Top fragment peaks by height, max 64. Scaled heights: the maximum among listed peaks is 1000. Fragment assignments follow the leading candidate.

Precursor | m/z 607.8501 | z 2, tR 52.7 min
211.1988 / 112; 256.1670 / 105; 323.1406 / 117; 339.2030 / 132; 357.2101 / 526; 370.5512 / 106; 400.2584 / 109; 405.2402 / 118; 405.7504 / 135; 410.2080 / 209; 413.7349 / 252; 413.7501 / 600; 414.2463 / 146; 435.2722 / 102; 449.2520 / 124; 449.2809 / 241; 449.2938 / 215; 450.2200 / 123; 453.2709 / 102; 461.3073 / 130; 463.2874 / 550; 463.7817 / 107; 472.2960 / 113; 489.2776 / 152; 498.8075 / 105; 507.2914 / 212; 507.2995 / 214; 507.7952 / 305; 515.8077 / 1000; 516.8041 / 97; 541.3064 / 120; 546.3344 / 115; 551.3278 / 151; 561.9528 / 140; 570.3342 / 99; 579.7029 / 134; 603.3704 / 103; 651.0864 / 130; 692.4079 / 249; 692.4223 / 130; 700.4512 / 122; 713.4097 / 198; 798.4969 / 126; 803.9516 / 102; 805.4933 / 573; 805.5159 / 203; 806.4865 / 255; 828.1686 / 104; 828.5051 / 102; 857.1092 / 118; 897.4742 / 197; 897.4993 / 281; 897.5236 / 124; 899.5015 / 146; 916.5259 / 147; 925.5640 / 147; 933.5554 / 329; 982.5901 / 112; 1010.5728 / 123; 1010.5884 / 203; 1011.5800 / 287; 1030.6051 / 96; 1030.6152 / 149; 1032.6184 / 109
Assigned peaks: 339.2030: internal-PQL; 410.2080: b4; 413.7349: b7^2; 449.2520: b8^2; 507.2914: y9-NH3^2; 515.8077: y9^2; 551.3278: y10^2; 692.4079: y6; 713.4097: internal-PQLFRA; 805.4933: y7; 897.4993: b8; 916.5259: y8-NH3; 933.5554: y8; 982.5901: a9; 1010.5728: b9; 1030.6051: y9
Proposed sequence: [+42.0106]-AAPQLFRALVS (confidence 99%)
Precursor error: +3.1 ppm
Explained intensity: 34%
Cleavages seen: 8 of 10
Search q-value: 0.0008
Protein match: 3-mercaptopyruvate sulfurtransferase (Mpst, Q99J99)
Protein positions: 2-12
Taxon: Mus musculus
Residues the ladder does not order: F6-R7, V10-S11

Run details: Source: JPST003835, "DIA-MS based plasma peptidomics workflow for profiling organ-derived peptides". The sample is from Mus musculus. These are peptides measured without any protease digest. MS/MS acquired on timsTOF HT.